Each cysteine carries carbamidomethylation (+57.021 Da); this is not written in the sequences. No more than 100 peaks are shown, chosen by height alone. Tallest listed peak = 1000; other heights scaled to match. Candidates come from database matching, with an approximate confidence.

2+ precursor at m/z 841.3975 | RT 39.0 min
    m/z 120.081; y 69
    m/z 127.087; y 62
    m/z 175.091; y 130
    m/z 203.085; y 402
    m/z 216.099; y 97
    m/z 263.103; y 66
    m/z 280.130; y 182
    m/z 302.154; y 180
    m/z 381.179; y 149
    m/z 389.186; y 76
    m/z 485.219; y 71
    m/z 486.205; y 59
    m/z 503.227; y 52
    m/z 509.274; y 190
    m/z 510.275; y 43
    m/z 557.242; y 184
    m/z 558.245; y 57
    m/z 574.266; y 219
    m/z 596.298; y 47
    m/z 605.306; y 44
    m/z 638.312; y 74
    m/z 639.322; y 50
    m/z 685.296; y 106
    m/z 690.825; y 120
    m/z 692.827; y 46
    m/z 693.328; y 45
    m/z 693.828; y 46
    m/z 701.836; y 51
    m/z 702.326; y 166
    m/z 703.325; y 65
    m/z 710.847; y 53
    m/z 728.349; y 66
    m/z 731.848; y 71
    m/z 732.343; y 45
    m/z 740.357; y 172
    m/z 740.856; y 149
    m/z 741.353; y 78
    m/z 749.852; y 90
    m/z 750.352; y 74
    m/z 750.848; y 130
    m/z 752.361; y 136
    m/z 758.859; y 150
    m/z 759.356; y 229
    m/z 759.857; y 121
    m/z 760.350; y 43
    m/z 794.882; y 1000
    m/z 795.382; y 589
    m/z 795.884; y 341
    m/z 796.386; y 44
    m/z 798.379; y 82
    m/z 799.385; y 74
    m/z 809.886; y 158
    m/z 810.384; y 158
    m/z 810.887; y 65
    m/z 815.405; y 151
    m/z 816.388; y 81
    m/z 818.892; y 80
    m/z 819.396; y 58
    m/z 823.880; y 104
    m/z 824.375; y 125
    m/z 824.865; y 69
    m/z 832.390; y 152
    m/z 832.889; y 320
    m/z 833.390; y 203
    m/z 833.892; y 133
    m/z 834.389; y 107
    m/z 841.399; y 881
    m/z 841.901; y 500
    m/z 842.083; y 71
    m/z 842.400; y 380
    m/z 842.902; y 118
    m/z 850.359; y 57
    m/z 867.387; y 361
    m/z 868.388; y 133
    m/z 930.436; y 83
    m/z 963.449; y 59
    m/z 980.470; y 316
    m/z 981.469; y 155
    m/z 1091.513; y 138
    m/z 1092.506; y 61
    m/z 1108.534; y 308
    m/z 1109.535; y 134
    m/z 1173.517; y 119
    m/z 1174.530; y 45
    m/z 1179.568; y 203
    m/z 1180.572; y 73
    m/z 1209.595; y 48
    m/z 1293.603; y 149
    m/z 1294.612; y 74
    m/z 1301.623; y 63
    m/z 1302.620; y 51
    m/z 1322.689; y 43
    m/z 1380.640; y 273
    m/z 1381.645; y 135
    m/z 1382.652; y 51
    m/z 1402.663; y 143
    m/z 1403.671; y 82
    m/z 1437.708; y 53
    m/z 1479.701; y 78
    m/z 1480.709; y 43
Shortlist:
#1 AMVSNAQLDNEKTNF, probability 99%
Calculated mass: 1680.7777 Da
Matched intensity: 75%
Protein's organism: Homo sapiens
Order taken from the database: A1-M2
Assignments:
  280.130 y2
  381.179 y3
  509.274 y4
  638.312 y5
  752.361 y6
  867.387 y7
  980.470 y8
  1108.534 y9
  1179.568 y10
  1293.603 y11
  1380.640 y12
  690.825 y12^2
  1479.701 y13
  740.357 y13^2
  203.085 b2
  302.154 b3
  389.186 b4
  503.227 b5
  574.266 b6
  702.326 b7
  815.405 b8
  930.436 b9
  1173.517 b11
  1301.623 b12
  1402.663 b13
  701.836 b13^2
  758.859 b14^2
  263.103 y2-NH3
  850.359 y7-NH3
  963.449 y8-NH3
  1091.513 y9-NH3
  731.848 y13-NH3^2
  485.219 b5-H2O
  486.205 b5-NH3
  557.242 b6-NH3
  685.296 b7-NH3
  798.379 b8-NH3
  692.827 b13-H2O^2
  749.852 b14-H2O^2
  175.091 a2
  832.390 precursor-H2O^2
  832.889 precursor-NH3^2
  841.399 precursor^2
  216.099 int TN
  120.081 imm F
  510.275 y4 M+1
  558.245 b6-NH3 M+1
  693.328 b13-H2O^2 M+1
  693.828 b13-H2O^2 M+2
  703.325 b7 M+1
  740.856 y13^2 M+1
  741.353 y13^2 M+2
  750.352 b14-H2O^2 M+1
  750.848 b14-H2O^2 M+2
  759.356 b14^2 M+1
  759.857 b14^2 M+2
  799.385 b8-NH3 M+1
  833.390 precursor-NH3^2 M+1
  833.892 precursor-NH3^2 M+2
  834.389 precursor-NH3^2 M+3
  841.901 precursor^2 M+1
  842.400 precursor^2 M+2
  842.902 precursor^2 M+3
  868.388 y7 M+1
  981.469 y8 M+1
  1109.535 y9 M+1
  1174.530 b11 M+1
  1180.572 y10 M+1
  1294.612 y11 M+1
  1302.620 b12 M+1
  1381.645 y12 M+1
  1382.652 y12 M+2
  1403.671 b13 M+1
  1480.709 y13 M+1

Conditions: This sample is of Homo sapiens origin. Precursors were fragmented using HCD.